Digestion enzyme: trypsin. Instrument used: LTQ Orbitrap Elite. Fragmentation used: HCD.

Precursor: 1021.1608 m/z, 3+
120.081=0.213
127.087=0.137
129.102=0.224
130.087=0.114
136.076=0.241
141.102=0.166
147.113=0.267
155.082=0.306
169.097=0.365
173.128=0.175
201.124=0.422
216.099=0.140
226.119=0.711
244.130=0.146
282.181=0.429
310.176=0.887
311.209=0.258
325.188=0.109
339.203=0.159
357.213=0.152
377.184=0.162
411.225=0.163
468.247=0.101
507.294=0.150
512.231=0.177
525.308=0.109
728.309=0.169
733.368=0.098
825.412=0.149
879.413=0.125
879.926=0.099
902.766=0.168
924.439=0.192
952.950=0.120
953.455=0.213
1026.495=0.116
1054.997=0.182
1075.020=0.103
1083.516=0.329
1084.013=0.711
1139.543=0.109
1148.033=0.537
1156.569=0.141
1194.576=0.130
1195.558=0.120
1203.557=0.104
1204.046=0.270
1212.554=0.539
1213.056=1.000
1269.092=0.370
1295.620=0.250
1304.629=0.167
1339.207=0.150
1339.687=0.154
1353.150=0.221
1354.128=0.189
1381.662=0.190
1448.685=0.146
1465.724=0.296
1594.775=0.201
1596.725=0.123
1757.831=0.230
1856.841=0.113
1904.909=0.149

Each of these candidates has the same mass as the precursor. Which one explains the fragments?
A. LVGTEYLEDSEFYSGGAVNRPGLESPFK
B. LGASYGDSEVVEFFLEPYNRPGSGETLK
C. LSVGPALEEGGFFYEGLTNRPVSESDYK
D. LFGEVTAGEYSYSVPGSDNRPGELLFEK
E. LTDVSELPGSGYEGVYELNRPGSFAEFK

Result: C, LSVGPALEEGGFFYEGLTNRPVSESDYK. Series b and y, matched ions: 1 for A, 1 for B, 26 for C, 1 for D and 1 for E.

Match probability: 99%
Fragment annotation: {"120.081": "F immonium", "127.087": "GP-CO internal", "129.102": "y1-H2O", "130.087": "y1-NH3", "136.076": "Y immonium", "141.102": "PA-CO internal", "147.113": "y1", "155.082": "GP internal", "169.097": "PA internal", "173.128": "a2", "201.124": "b2", "216.099": "TN internal", "226.119": "GPA internal", "244.130": "SVG internal", "282.181": "b3-H2O", "310.176": "y2", "325.188": "VGPA internal", "339.203": "b4-H2O", "357.213": "b4", "411.225": "PALE internal", "507.294": "b6-H2O", "512.231": "y4", "525.308": "b6", "728.309": "y6", "733.368": "y13²⁺", "879.413": "y15²⁺", "924.439": "y8", "952.950": "y16²⁺", "953.455": "y16²⁺ iso1", "1026.495": "y17²⁺", "1054.997": "y18²⁺", "1083.516": "y19²⁺", "1084.013": "y19²⁺ iso1", "1148.033": "y20²⁺", "1194.576": "y10", "1203.557": "y21-H2O²⁺", "1204.046": "y21-NH3²⁺", "1212.554": "y21²⁺", "1213.056": "y21²⁺ iso1", "1269.092": "y22²⁺", "1295.620": "y11", "1304.629": "b13", "1353.150": "y24²⁺", "1381.662": "y25²⁺", "1448.685": "y13-NH3", "1465.724": "y13", "1594.775": "y14", "1757.831": "y15", "1904.909": "y16"}